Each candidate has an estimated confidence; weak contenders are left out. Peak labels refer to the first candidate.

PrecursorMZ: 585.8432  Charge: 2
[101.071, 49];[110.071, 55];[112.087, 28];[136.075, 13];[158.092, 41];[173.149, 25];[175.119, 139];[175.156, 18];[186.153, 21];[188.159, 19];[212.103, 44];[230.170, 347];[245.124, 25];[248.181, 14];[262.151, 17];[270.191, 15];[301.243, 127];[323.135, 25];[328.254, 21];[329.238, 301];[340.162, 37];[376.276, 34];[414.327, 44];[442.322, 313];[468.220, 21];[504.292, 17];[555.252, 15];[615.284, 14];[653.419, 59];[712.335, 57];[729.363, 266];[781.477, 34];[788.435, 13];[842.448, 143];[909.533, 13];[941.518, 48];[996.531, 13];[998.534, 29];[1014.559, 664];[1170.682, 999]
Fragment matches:
101.071: imm(Q)
112.087: imm(R-NH3)
158.092: y1-NH3
175.119: y1
230.170: whole tag
245.124: y2-NH3
262.151: y2
301.243: a1
329.238: b1
340.162: PNQ internal
414.327: a2
442.322: b2
468.220: PNQQ internal
555.252: PNQQS internal
615.284: y5-NH3
653.419: b4
712.335: y6-NH3
729.363: y6
781.477: b5
842.448: y7
909.533: b6
1170.682: p
First choice: (tmt)-VIPNQQSR (confidence 0.99)
Modifications: a TMT 6/10/11-plex tag on the N-terminus
Chemical formula: C47[13C]4H88N15[15N]O15
Share of listed intensity explained: 74%
Bond coverage: 6 of 7
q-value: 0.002
Source protein: 55 kDa erythrocyte membrane protein (MPP1, Q00013)
Protein positions: 148-155
Protein's organism: Homo sapiens
Neutral mass: 1169.672 Da
Stretches of unproven order: P3-N4

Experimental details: The sample was taken from Homo sapiens. Sample conditions: material: esophageal biopsy; multiplexed: Barrett's esophagus, paired adjacent normal and non-Barrett's control biopsies. Enzyme: trypsin. The instrument in this experiment was Q Exactive HF-X. Charge deconvolution was applied to those fragments whose charge was readable.